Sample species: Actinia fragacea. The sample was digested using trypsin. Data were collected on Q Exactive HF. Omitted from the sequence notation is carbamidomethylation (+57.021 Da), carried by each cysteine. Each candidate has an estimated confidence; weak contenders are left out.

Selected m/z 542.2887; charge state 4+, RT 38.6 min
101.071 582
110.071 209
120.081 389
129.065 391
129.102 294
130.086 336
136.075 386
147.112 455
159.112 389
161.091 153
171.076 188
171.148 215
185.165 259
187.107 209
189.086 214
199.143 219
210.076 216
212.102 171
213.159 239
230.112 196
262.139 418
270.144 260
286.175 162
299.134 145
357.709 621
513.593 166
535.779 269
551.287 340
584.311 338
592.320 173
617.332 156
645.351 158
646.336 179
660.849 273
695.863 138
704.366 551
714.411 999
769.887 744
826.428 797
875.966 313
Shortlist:
- GATSVVLMSHLGRPDGQVVDK: almost certain, 99%
PTMs: none | Elemental formula: C92H156N28O30S | Mass error: -0.3 ppm | Matched intensity: 77% | Bonds covered: 13 of 20 | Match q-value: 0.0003 | Protein: Phosphoglycerate kinase (LOC116299999, A0A6P8IBD6) | Residues: 53-73
Ions assigned:
147.112,y1
262.139,y2
645.351,y6
535.779,y10(2+)
592.320,y11(2+)
660.849,y12(2+)
704.366,y13(2+)
769.887,y14(2+)
513.593,y14(3+)
826.428,y15(2+)
551.287,y15(3+)
875.966,y16(2+)
584.311,y16(3+)
617.332,y17(3+)
646.336,y18(3+)
129.065,b2
230.112,b3
129.102,y1-18
130.086,y1-17
212.102,b3-18
299.134,b4-18
101.071,a2
159.112,internal-SV-28
161.091,internal-TS-28
171.076,internal-TS-18
171.148,internal-VV-28
185.165,internal-VL-28
187.107,internal-SV
189.086,internal-TS
199.143,internal-VV
213.159,internal-VL
286.175,internal-SVV
110.071,Imm-H